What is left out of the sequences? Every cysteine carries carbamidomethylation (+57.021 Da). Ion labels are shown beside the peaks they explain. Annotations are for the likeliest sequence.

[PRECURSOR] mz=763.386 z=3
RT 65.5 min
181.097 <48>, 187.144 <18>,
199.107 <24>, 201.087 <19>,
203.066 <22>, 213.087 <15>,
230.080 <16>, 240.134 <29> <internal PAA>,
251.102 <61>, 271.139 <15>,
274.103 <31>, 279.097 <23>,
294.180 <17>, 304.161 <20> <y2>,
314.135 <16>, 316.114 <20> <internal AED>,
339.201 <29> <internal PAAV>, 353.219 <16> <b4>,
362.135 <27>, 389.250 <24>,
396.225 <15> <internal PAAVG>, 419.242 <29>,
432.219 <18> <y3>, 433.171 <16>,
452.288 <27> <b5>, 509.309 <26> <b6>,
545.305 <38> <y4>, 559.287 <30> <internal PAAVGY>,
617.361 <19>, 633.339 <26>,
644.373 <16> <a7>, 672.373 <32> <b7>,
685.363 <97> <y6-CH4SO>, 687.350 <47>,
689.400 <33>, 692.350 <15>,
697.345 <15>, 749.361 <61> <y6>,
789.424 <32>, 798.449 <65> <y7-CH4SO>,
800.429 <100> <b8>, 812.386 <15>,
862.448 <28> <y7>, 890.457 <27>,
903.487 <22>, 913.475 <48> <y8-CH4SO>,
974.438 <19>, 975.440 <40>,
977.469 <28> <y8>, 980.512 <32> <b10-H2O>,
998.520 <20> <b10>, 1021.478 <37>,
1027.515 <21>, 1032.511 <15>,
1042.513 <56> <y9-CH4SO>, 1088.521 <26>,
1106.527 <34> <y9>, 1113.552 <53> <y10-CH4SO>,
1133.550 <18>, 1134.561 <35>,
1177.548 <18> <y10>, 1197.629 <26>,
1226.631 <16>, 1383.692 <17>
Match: IPAAVGYQPTLAEDLGM[+15.9949]LQER
ID confidence: probable
Other candidates: none found
Modified residues: oxidation on M17 | Molecular formula: C100H162N26O33S | Theoretical neutral mass: 2287.1518 Da | Explained intensity: 50% | Bond coverage: 14 of 20 | Residues the ladder does not order: I1-A4, P9-T10, G16-M17, E20-R21
Probably co-isolated: DYTAVVQQWGLHTGDIDTLR, 3+, precursor 763.38. Ions: b2 279.097, y3 389.250, y5 617.361, y8 890.457, y9 1027.515, y11 1197.629

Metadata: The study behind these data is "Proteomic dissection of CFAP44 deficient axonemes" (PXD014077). Species: Leishmania mexicana MHOM/GT/2001/U1103. Conditions of this sample: strain: MHOM/GT/2001/U1103 Cas9 T7; material: flagellar skeletons (axonemes) of promastigotes; genotype: parental (Cas9 T7); extract: detergent- and salt-insoluble flagellar skeleton fraction. The sample was digested using trypsin. Instrument: Q Exactive; fragmentation: HCD.